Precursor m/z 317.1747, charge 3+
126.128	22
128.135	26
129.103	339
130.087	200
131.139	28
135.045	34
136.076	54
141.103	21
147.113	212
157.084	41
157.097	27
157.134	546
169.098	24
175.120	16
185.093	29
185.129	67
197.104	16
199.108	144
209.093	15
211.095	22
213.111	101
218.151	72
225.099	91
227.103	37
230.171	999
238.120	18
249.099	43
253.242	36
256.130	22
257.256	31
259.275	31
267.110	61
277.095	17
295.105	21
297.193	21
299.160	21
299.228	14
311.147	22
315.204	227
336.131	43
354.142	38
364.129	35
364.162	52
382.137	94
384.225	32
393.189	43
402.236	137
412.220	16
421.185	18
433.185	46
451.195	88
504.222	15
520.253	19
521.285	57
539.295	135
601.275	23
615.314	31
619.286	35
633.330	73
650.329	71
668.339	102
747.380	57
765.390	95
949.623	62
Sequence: ALPEHSPAK - very strong
Modified residues: none | Formula: C42H68N12O13 | Cleavages seen: 7 of 8 | Neutral mass: 948.502 Da
Fragment matches: 147.113 = y1, 218.151 = y2, 315.204 = y3, 402.236 = y4, 539.295 = y5, 668.339 = y6, 765.390 = y7, 185.129 = b2, 129.103 = y1-H2O, 130.087 = y1-NH3, 297.193 = y3-H2O, 384.225 = y4-H2O, 521.285 = y5-H2O, 650.329 = y6-H2O, 747.380 = y7-H2O, 157.134 = a2, 238.120 = SPA-H2O internal, 256.130 = SPA internal, 336.131 = EHS-H2O internal, 354.142 = EHS internal, 364.162 = PEH internal, 393.189 = HSPA internal, 451.195 = PEHS internal, 619.286 = PEHSPA internal

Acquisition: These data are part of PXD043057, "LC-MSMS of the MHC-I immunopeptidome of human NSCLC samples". The sample derives from Homo sapiens. Sample conditions: material: lung tumor tissue; clinical group: non-small cell lung carcinoma; extract: MHC class I immunoprecipitation (W6/32), eluted peptides. Undigested sample; no protease applied. Spectrometer: orbitrap.